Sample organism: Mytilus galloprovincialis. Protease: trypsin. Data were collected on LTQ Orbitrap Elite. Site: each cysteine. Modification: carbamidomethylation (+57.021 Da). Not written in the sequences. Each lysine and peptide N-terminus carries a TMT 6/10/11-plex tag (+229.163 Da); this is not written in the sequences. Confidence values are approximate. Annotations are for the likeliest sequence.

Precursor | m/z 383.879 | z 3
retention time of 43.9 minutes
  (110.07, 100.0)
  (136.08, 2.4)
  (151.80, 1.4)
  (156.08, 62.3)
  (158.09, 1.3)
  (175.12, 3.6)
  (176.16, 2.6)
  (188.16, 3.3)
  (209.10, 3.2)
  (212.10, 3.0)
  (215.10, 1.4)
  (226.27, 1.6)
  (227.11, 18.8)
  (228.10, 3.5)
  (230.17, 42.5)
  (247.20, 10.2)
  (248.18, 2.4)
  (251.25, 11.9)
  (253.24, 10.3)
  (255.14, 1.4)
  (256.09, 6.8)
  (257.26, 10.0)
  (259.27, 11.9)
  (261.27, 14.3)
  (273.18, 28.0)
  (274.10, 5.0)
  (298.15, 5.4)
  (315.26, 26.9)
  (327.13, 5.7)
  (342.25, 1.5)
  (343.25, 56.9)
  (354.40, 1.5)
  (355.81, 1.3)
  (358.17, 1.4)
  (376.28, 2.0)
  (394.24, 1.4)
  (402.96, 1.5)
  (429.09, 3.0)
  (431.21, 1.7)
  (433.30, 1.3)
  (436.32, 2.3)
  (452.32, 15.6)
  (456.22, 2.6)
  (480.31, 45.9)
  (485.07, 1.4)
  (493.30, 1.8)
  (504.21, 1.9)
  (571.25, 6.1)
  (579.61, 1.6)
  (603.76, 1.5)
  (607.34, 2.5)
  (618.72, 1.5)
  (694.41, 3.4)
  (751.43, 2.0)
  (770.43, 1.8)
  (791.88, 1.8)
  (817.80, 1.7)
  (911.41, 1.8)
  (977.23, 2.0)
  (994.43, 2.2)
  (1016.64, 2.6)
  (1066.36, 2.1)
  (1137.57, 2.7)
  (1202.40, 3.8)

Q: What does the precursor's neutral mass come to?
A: Neutral mass: 1148.615 Da; formula: (m/z − 1.00728) × 3.

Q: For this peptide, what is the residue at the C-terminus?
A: H, histidine.

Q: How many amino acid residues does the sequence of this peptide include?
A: The peptide is 9 residues long.

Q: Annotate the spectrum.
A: 156.08 [y1+] | 227.11 [y2+] | 298.15 [y3+] | 456.22 [y5+] | 571.25 [y6+] | 343.25 [b1+] | 480.31 [b2+] | 694.41 [b4+] | 751.43 [b5+] | 209.10 [y2-H2O+] | 315.26 [a1+] | 452.32 [a2+] | 215.10 [int VD] | 256.09 [int DGT-H2O] | 274.10 [int DGT] | 110.07 [imm. H] | 230.17 [whole tag]

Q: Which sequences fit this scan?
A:
  LHVDGTAAH [99%]